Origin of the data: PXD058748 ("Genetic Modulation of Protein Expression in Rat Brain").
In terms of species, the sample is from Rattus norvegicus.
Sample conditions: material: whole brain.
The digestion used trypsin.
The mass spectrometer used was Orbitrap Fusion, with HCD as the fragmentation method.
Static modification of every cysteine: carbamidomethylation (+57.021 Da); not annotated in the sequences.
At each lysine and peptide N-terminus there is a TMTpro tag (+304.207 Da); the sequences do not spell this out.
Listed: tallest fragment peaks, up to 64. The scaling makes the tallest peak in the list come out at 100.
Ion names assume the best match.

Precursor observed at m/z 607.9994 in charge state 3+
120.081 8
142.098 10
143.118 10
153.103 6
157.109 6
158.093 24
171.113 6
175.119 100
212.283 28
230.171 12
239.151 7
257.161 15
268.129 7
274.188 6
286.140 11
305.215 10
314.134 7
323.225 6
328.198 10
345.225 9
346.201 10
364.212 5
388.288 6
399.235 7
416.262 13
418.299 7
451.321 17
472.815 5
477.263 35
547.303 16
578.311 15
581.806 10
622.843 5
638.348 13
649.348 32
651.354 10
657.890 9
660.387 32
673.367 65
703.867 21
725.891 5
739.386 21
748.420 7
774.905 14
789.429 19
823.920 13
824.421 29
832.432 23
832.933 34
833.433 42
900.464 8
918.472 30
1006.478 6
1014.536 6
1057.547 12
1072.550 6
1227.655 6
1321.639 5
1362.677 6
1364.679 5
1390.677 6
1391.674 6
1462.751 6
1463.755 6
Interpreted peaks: 175.119 is y1+ | 274.188 is y2+ | 345.225 is y3+ | 416.262 is y4+ | 547.303 is y5+ | 660.387 is y6+ | 789.429 is y7+ | 918.472 is y8+ | 622.843 is y11++ | 673.367 is y12++ | 477.263 is b2+ | 578.311 is b3+ | 649.348 is b4+ | 748.420 is b5+ | 581.806 is b8++ | 638.348 is b9++ | 703.867 is b10++ | 739.386 is b11++ | 774.905 is b12++ | 157.109 is y1-H2O+ | 158.093 is y1-NH3+ | 257.161 is y2-NH3+ | 328.198 is y3-NH3+ | 399.235 is y4-NH3+ | 900.464 is y8-H2O+ | 1057.547 is y9-NH3+ | 1227.655 is y11-NH3+ | 143.118 is internal AV-CO | 171.113 is internal AV | 305.215 is cleaved tag
Plausible peptides:
* GDTAVREELMAAVR	confident
Mods: only the fixed ones | Elemental formula: C70[13C]7H133N21[15N]2O25S | Backbone bonds with an ion: 12 of 13 | Protein match: 26S proteasome non-ATPase regulatory subunit 6 (Psmd6, Q6PCT9) | Location: 33-46 | Taxon: Rattus norvegicus | Observed mass: 1820.976 Da | Order not shown by the fragments: G1-D2